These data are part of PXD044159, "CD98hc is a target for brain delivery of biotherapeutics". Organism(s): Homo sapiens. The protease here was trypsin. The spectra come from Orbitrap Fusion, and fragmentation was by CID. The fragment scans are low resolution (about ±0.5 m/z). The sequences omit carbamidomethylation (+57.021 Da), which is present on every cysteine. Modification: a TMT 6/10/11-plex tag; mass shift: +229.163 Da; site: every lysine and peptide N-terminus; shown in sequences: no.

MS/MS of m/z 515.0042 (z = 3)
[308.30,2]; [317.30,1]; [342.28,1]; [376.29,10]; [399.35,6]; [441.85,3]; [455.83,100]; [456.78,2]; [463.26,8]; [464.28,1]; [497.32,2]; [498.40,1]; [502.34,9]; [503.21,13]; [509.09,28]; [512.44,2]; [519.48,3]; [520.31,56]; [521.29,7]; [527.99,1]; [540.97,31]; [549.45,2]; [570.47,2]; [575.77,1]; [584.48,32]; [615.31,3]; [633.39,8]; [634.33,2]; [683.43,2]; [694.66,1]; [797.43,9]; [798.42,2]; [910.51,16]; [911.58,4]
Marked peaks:
| m/z | ion |
|---|---|
| 376.29 | y1 |
| 463.26 | y2 |
| 520.31 | y3 |
| 633.39 | y4 |
| 683.43 | b4 |
| 797.43 | b5 |
| 399.35 | b5^2 |
| 910.51 | b6 |
| 455.83 | b6^2 |
| 540.97 | b8^2 |
| 502.34 | y3-H2O |
| 615.31 | y4-H2O |
| 503.21 | y3-NH3 or b7-H2O^2 |
| 584.48 | b9^2 or b3 |
| 509.09 | prec-H2O^3 |
| 464.28 | y2+i |
| 521.29 | y3+i |
| 634.33 | y4+i |
| 798.42 | b5+i |
| 911.58 | b6+i |
Leading candidate: QIIVNLLGSK
Confidence in the match: high, 99%
Mods: only the fixed ones; Formula: C65[13C]8H129N15[15N]2O18; Error: -0.2 ppm; Intensity explained: 93%; Backbone bonds with an ion: 6 of 9; Species: Homo sapiens; Measured neutral mass: 1541.991 Da; Order not shown by the fragments: Q1-V4